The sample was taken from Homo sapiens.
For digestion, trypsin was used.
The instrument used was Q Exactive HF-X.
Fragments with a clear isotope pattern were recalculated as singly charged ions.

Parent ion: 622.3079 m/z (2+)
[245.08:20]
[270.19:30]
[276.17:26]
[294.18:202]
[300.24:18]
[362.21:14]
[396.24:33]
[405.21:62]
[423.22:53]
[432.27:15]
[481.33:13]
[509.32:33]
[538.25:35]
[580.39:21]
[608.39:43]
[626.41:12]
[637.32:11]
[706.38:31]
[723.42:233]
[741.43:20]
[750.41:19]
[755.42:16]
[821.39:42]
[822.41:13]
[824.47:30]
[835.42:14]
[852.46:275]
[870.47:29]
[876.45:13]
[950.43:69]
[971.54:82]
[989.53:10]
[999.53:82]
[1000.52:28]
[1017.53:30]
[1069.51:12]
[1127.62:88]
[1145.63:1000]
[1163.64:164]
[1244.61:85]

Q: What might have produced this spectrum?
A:
1) RLGS(+79.97)LVDEFK: 99%

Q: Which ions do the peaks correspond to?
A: 245.08 = internal DE; 270.19 = b2; 276.17 = y2-H2O; 294.18 = y2; 362.21 = b7-H3PO4²⁺; 396.24 = b4-H3PO4; 405.21 = y3-H2O; 423.22 = y3; 509.32 = b5-H3PO4; 538.25 = y4; 608.39 = b6-H3PO4; 637.32 = y5; 706.38 = b6; 723.42 = b7-H3PO4; 750.41 = y6; 821.39 = b7; 852.46 = b8-H3PO4; 876.45 = y8-H3PO4; 950.43 = b8; 989.53 = y9-H3PO4; 999.53 = b9-H3PO4; 1069.51 = y9-H2O

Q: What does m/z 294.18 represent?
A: At m/z 294.18: y2, corresponding to the last 2 residues (FK), charge 1+.

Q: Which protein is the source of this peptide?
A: X-ray repair cross-complementing protein 6 (XRCC6, P12956), residues 517 to 526.

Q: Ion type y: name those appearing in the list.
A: y2, y3, y4, y5 and y6.